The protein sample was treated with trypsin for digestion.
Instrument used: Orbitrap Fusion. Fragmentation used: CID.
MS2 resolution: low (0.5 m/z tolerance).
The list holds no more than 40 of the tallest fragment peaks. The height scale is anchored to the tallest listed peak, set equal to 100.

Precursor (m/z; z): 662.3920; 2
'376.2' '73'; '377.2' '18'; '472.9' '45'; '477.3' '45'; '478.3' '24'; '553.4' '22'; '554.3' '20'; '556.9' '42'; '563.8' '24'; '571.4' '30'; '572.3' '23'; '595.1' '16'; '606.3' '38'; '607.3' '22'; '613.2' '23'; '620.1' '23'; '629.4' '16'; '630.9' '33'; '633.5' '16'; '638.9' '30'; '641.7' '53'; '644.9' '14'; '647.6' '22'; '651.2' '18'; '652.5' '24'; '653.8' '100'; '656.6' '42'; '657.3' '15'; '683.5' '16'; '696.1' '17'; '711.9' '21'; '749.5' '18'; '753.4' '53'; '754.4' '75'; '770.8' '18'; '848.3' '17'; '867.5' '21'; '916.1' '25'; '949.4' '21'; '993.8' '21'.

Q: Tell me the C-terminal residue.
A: Lysine, written K.

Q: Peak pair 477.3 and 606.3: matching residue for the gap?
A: A difference of 129.0 is observed; it matches glutamate (E), residue mass 129.0.

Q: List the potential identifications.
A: VLTSGIFETK[TMT6plex]
Estimated confidence: secure

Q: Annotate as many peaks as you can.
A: y1 = 376.2 | y1 M+1 = 377.2 | y2 = 477.3 | b6-H2O = 553.4 | b6 = 571.4 | y3 = 606.3 | parent-H2O^2 = 653.8 | y4 = 753.4

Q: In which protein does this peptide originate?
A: Guanine nucleotide-binding protein G(s) subunit alpha isoforms short (GNAS, P63092), residues 202 to 211.

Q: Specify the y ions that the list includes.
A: y1, y2, y3 and y4.

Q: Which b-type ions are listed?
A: b6.

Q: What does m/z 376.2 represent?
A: m/z 376.2 corresponds to y1, i.e. the last residue (K), charge 1+.